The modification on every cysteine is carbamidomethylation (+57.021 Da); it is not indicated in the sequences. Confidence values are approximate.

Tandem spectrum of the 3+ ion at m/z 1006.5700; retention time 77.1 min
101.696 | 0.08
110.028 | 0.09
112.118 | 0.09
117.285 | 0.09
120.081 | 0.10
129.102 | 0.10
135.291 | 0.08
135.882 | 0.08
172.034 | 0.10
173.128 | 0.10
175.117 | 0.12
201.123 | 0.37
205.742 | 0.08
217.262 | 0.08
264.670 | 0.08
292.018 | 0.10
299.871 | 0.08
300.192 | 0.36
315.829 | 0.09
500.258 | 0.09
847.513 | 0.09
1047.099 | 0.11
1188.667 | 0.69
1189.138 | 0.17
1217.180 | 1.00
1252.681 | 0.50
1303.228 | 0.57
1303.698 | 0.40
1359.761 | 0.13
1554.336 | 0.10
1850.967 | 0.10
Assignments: 175.117 (y1 +R), 1047.099 (y18^2), 1188.667 (y20^2 +PW), 1217.180 (y21^2 +G), 1252.681 (y22^2 +A), 1303.228 (y23^2 +T), 1359.761 (y24^2 +I), 201.123 (b2 +SL), 300.192 (b3 +V), 173.128 (a2)
Peptide candidates:
  SLVITAGPWTNQLLRPLGIEMPLQTLR 90%
Calculated monoisotopic mass: 3016.6896 Da; Precursor mass error: -0.5 ppm; From protein: Peroxisomal sarcosine oxidase (PIPOX, Q9P0Z9); Order taken from the database: S1-L2, P8-W9, T10-L26

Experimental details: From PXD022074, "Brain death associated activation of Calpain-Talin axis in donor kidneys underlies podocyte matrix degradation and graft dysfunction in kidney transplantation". The biological material was derived from Homo sapiens. Sample details: run type: fraction series; material: kidney cortex biopsy, pooled; fraction: gel slice 15. The sample was digested using trypsin. Run on Q Exactive HF.